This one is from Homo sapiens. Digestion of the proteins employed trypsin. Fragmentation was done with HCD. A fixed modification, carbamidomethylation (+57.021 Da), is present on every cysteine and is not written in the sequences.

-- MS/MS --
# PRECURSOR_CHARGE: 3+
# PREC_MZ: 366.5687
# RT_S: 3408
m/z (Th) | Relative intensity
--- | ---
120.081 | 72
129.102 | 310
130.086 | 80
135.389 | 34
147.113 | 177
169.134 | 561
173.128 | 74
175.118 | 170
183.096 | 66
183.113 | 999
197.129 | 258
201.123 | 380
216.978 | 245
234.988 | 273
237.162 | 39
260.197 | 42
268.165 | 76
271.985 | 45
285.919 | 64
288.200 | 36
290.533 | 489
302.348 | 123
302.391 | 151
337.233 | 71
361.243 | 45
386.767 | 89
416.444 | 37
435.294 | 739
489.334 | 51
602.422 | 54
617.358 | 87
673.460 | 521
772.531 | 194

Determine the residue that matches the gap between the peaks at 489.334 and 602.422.
Between the peaks lies a gap of 113.088, matching leucine or isoleucine (L/I), for which the residue mass is 113.084.

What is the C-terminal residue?
Lysine, K.

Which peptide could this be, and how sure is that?
EVPVAIKTLK, firm

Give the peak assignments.
435.294 (y8²⁺), 673.460 (y6), 290.533 (y8³⁺), 201.123 (a2), 129.102 (y1-H2O), 772.531 (y7), 147.113 (y1), 386.767 (y7²⁺), 130.086 (y1-NH3), 268.165 (internal PVA), 337.233 (y6²⁺), 602.422 (y5), 489.334 (y4), 361.243 (y3), 260.197 (y2)